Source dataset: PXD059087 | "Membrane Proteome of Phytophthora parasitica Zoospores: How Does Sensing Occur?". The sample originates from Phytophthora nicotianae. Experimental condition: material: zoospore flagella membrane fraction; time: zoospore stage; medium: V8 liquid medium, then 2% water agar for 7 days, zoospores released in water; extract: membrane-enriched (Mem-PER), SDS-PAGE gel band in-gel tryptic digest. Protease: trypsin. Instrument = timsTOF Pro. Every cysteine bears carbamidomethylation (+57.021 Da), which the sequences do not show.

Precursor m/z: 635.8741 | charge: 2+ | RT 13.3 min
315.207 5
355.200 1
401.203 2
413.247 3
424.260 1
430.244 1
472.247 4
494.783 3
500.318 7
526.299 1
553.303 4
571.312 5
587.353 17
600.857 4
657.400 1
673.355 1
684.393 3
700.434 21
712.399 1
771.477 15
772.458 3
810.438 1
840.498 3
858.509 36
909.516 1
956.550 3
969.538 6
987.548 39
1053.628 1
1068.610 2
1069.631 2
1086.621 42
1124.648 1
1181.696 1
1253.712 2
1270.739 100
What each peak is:
- 315.207: y3
- 500.318: y5
- 587.353: y6
- 700.434: y7
- 771.477: y8
- 858.509: y9
- 987.548: y10
- 1086.621: y11
- 413.247: b4
- 571.312: b6
- 684.393: b7
- 956.550: b10
- 1124.648: b12
- 840.498: y9-H2O
- 969.538: y10-H2O
- 1068.610: y11-H2O
- 1181.696: y12-H2O
- 553.303: b6-H2O
- 810.438: b9-H2O
- 1270.739: p
- 401.203: int(ESAL)
Candidate: ALVESALSGKPAK (prob. 99%)
Mods: none | Monoisotopic mass: 1269.7293 Da | Error: +3.5 ppm | Backbone bonds with an ion: 9 of 12 | Neutral mass: 1269.734 Da | Order not shown by the fragments: A1-L2, G9-K10, P11-A12